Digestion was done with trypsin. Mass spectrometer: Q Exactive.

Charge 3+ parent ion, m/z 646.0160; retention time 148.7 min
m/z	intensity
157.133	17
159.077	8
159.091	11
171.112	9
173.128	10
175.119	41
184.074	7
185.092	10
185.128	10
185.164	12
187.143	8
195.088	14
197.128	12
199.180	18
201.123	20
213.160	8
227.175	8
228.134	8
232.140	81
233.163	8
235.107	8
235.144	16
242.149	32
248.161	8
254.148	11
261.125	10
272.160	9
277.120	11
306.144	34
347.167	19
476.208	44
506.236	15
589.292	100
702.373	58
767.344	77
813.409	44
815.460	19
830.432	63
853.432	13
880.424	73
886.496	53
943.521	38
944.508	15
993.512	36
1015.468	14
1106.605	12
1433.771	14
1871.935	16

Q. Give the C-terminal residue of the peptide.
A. It is arginine (R).

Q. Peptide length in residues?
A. Peptide length = 17 residues.

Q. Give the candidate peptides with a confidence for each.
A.
1. GHPDVFNLLLQILEDGR | 99%

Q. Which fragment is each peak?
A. 589.292 [y5+], 232.140 [y2+], 767.344 [b7+], 880.424 [b8+], 830.432 [y7+], 702.373 [y6+], 476.208 [y4+], 813.409 [y7-NH3+], 175.119 [y1+], 943.521 [y8+], 993.512 [b9+], 242.149 [int LQ], 347.167 [y3+], 199.180 [int LL-CO], 506.236 [b5+], 195.088 [b2+], 1106.605 [b10+], 228.134 [int NL], 227.175 [int LL]

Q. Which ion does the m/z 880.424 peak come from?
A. That peak, m/z 880.424, is b8+: the first 8 residues (GHPDVFNL), charge 1+.

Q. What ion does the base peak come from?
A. Peak m/z 589.292 -> y5+: the last 5 residues (LEDGR), charge 1+.

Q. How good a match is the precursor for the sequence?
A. Expected m/z 646.0144; deviation +2.5 ppm.

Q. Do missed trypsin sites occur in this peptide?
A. No missed sites.